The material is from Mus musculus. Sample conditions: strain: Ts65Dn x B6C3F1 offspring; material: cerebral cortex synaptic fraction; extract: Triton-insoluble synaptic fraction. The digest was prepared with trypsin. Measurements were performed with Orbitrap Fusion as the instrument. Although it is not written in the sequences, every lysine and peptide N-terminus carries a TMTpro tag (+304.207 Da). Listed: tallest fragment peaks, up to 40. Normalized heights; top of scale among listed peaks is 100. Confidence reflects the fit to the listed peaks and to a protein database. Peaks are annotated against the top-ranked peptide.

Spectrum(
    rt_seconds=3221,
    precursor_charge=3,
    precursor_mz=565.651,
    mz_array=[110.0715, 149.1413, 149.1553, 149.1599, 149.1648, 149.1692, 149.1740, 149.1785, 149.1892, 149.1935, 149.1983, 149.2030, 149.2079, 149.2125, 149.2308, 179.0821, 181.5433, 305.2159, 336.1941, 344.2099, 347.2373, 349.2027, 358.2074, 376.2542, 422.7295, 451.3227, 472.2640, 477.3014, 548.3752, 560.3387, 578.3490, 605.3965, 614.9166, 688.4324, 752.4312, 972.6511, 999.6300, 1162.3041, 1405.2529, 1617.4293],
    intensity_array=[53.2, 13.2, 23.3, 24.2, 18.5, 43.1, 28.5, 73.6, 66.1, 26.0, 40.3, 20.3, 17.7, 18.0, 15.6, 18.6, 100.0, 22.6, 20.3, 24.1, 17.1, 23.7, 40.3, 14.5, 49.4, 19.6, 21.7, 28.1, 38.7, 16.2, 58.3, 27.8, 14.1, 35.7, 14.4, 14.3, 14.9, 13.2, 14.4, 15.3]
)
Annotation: 451.3227 y1, 548.3752 y2, 605.3965 y3, 752.4312 y4, 376.2542 b1, 477.3014 b2, 578.3490 b3, 358.2074 b4 2+, 422.7295 b5 2+, 472.2640 b6 2+, 688.4324 y4-CH4SO, 560.3387 b3-H2O, 349.2027 b4-H2O 2+, 110.0715 imm H, 305.2159 whole tag
Top candidate: ATTHEVM(ox)GPK
ID confidence: 0.99
Modified residues: oxidation on M7; Elemental formula: C61[13C]14H125N15[15N]4O22S; Monoisotopic mass: 1693.9318 Da; Protein: Clathrin coat assembly protein AP180 (Snap91, Q61548)